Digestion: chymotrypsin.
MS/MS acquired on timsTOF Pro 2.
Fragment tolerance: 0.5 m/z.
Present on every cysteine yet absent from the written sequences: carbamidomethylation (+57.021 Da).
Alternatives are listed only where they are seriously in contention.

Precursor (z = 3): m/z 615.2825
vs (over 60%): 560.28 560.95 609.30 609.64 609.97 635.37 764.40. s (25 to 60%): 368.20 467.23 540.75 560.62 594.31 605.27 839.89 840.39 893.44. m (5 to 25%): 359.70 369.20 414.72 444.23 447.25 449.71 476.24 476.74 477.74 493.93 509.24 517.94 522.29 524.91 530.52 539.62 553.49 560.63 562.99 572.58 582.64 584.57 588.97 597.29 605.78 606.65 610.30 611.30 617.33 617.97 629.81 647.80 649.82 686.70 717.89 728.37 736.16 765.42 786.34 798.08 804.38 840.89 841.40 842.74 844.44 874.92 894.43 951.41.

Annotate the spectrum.
- 368.20: b6²⁺
- 447.25: y7²⁺
- 476.24: b8²⁺
- 522.29: y4
- 540.75: b9²⁺
- 560.28: b14³⁺
- 605.27: b10²⁺
- 609.64: p-H2O³⁺
- 635.37: y5
- 764.40: y6
- 765.42: y6 13C
- 804.38: b13²⁺ or b7-H2O
- 839.89: b14²⁺
- 893.44: y7
- 894.43: y7 13C
- 951.41: b8

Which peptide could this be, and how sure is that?
1) KM[+15.9949]KDTDSEEEIREAF [99%]

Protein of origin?
Calmodulin-1 (CALM1, P0DP23), residues 76 to 90.

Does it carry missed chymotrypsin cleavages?
Zero missed sites.

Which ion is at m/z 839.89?
m/z 839.89: b14²⁺, the first 14 residues (KMKDTDSEEEIREA), charge 2+.